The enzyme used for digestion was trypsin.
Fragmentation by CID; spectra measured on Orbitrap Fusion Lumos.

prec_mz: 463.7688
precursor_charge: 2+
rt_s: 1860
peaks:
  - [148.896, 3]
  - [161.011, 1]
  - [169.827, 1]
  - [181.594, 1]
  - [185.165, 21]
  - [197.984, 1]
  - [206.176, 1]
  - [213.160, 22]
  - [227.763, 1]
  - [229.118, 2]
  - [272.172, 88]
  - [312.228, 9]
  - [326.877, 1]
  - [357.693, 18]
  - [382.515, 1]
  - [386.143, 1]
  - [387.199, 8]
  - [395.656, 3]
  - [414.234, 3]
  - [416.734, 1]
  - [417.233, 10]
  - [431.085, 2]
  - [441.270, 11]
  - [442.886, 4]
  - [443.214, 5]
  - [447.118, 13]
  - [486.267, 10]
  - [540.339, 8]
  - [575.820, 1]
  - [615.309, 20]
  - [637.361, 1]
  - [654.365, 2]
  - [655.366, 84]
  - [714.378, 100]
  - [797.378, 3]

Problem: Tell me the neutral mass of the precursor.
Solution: That works out to 925.523 Da: (m/z − 1.00728) × 2.

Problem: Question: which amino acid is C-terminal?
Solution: R, arginine.

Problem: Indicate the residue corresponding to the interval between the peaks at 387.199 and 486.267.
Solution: gap=99.068; residue=valine (V); residue mass=99.068

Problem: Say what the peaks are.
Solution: 272.172 (y_2 +PR); 387.199 (y_3 +D); 486.267 (y_4 +V); 615.309 (y_5 +E); 714.378 (y_6 +V); 357.693 (y_6++); 414.234 (y_7++ +I); 213.160 (b_2 +VI); 312.228 (b_3 +V); 441.270 (b_4 +E); 540.339 (b_5 +V); 655.366 (b_6 +D); 637.361 (b_6-H2O); 185.165 (a_2); 229.118 (internal VE); 443.214 (internal VEVD)

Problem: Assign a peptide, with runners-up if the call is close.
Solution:
  VIVEVDPR | near certain, 99%

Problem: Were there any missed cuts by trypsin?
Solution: None present.